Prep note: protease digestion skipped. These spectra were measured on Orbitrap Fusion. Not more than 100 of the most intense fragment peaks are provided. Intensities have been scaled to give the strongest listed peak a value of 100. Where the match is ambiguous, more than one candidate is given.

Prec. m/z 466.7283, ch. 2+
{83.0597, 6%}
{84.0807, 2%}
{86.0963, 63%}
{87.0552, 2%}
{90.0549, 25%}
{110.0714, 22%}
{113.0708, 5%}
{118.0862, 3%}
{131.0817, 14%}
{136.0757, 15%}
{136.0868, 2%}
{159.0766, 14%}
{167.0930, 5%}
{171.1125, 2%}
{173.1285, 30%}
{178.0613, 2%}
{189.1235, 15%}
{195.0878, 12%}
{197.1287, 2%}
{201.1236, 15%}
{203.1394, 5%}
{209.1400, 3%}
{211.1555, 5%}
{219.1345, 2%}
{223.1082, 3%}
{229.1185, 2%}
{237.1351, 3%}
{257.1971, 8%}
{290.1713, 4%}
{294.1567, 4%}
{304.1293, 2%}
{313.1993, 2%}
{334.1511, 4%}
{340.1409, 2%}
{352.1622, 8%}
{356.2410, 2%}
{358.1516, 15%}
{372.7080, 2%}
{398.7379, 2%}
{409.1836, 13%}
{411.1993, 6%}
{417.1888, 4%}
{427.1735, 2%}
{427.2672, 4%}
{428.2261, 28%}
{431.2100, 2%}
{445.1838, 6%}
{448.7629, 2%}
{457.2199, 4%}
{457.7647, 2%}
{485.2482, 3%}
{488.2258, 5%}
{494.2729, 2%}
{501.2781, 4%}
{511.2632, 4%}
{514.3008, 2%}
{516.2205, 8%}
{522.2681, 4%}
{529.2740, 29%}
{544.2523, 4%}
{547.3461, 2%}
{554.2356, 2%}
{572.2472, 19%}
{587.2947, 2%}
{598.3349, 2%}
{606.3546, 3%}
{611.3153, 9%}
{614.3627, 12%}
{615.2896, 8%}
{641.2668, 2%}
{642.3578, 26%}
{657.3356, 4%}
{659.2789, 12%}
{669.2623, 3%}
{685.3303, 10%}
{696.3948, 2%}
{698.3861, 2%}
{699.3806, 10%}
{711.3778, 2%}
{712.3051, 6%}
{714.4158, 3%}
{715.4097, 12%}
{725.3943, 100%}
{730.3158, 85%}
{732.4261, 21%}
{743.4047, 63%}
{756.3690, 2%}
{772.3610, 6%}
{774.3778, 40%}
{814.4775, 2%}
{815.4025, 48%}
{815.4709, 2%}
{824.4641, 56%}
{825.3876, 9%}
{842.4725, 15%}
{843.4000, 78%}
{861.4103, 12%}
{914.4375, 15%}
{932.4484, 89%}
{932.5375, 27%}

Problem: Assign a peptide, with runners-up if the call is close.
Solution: {"ASYGHVDIA": "99%"}

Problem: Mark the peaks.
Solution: immonium L/I at 86.0963, y1 at 90.0549, immonium H at 110.0714, a2 at 131.0817, immonium Y at 136.0757, b2 at 159.0766, y2 at 203.1394, int GHV at 294.1567, b3-H2O at 304.1293, int HVD at 352.1622, int YGH at 358.1516, int GHVD at 409.1836, y8^2 at 431.2100, int SYGH at 445.1838, int YGHV at 457.2199, a5 at 488.2258, b5 at 516.2205, a6 at 587.2947, y6 at 611.3153, b6 at 615.2896, b7-H2O at 712.3051, b7 at 730.3158, y7-H2O at 756.3690, y7 at 774.3778, a8 at 815.4025, b8-H2O at 825.3876, b8 at 843.4000, y8 at 861.4103, precursor at 932.4484
Likely co-fragmented peptide: RVGDTITVA/2 at m/z 466.26, with y2 at 189.1235, y3 at 290.1713, b3 at 313.1993, b4 at 428.2261, b5 at 529.2740, b6 at 642.3578, b7 at 743.4047, b8 at 842.4725